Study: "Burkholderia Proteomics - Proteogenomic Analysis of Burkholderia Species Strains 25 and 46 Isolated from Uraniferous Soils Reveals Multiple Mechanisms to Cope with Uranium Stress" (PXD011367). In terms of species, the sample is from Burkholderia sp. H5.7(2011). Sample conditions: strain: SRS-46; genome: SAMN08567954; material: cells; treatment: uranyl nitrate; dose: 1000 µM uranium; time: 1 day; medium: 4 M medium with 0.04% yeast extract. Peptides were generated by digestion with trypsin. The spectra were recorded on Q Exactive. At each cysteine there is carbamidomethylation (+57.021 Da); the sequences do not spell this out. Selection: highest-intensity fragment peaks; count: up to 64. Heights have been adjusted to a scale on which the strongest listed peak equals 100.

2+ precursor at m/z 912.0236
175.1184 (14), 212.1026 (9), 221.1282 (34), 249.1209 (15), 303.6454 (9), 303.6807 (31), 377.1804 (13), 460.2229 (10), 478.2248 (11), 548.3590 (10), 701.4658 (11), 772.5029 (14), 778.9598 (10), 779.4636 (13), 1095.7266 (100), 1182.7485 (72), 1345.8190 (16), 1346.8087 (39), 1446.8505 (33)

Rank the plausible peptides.
TFQTYSPLLASIVVKR, probability 99%

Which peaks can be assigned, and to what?
175.1184 = y1 | 701.4658 = y6 | 772.5029 = y7 | 1095.7266 = y10 | 548.3590 = y10^2+ | 1182.7485 = y11 | 1345.8190 = y12 | 1446.8505 = y13 | 249.1209 = b2 | 377.1804 = b3 | 478.2248 = b4 | 778.9598 = y14-18^2+ | 779.4636 = y14-17^2+ | 460.2229 = b4-18 | 221.1282 = a2

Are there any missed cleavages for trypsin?
1 missed, following K15.

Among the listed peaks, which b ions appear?
b2, b3 and b4.

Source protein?
Large ribosomal subunit protein bL19 (rplS, A0A1B4PQ68, Burkholderia cepacia), residues 77 to 92 (not unique: other genes encoding it, 1).